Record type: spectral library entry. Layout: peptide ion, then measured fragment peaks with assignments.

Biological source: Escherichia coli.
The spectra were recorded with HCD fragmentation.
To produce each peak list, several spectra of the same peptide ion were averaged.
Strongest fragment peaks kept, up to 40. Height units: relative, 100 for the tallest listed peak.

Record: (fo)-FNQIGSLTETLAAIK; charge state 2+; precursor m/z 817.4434
[
120.081, 54 = immonium F
129.103, 17 = y1-H2O
130.087, 14 = y1-NH3
136.076, 17
147.113, 26 = y1
148.076, 43 = a1
157.134, 20
159.092, 14
175.119, 18
176.071, 18 = b1
185.165, 22
201.124, 30 = SL internal
226.083, 51
229.118, 18
260.197, 15 = y2
261.160, 17
272.102, 21 = b2-H2O
289.130, 20
290.113, 78 = b2
307.141, 68
331.234, 21 = y3
365.220, 20
383.136, 15
400.162, 79 = b3-H2O
401.147, 30 = b3-NH3
402.272, 30 = y4
418.173, 75 = b3
469.208, 19
486.234, 14
531.258, 27 = b4
652.342, 22
826.432, 15
846.497, 31 = y8
957.534, 20
959.572, 18 = y9
1046.611, 14 = y10
1047.608, 21
1090.594, 26
1103.632, 100 = y11
1216.716, 19 = y12
]
P(correct): 99%

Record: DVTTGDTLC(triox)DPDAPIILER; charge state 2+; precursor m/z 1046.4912
[
175.120, 17 = y1
183.150, 9 = PI-CO internal
185.092, 11
185.165, 8
187.108, 17 = a2
197.129, 7 = TL-H2O internal
211.144, 9 = PI internal
215.103, 14 = b2
215.139, 12 = TL internal
226.119, 8
229.155, 16
230.114, 10
244.130, 14
298.140, 10 = b3-H2O
304.162, 10 = y2
316.151, 9 = b3
357.140, 8
365.221, 7
399.188, 12 = b4-H2O
417.248, 20 = y3
428.214, 25
467.251, 17
530.332, 9 = y4
672.283, 8 = b7-H2O
690.294, 9 = b7
740.470, 27 = y6
785.369, 8 = b8-H2O
811.507, 42 = y7
931.475, 9
1023.586, 96 = y9
1024.588, 100 = y9 iso1
1138.615, 19 = y10
1139.615, 23 = y10 iso1
1287.615, 30
1288.614, 56
1400.699, 9
1401.695, 23
1502.741, 16
1617.775, 7
1674.795, 15
]
P(correct): 99%

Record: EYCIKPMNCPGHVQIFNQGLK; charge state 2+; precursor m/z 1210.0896
[
129.102, 46 = y1-H2O
134.395, 16
134.450, 13
147.113, 13 = y1
174.160, 23
317.218, 33 = y3
362.134, 12
428.249, 13 = y4-NH3
445.276, 22 = y4
559.319, 38 = y5
706.387, 48 = y6
819.472, 21 = y7
907.929, 16
908.429, 47
947.531, 26 = y8
972.475, 13
1046.604, 18 = y9
1063.537, 23
1079.994, 17
1080.461, 22
1081.429, 11
1095.532, 10
1122.536, 12
1131.543, 10
1136.536, 27
1145.070, 15
1145.544, 33
1146.518, 10
1184.666, 9
1192.072, 21
1193.053, 11
1195.586, 9
1200.568, 100
1202.053, 23
1337.733, 46 = y12
1338.734, 61 = y12 iso1
1372.568, 13
1471.627, 15
1599.690, 12
1712.775, 14
]
P(correct): 99%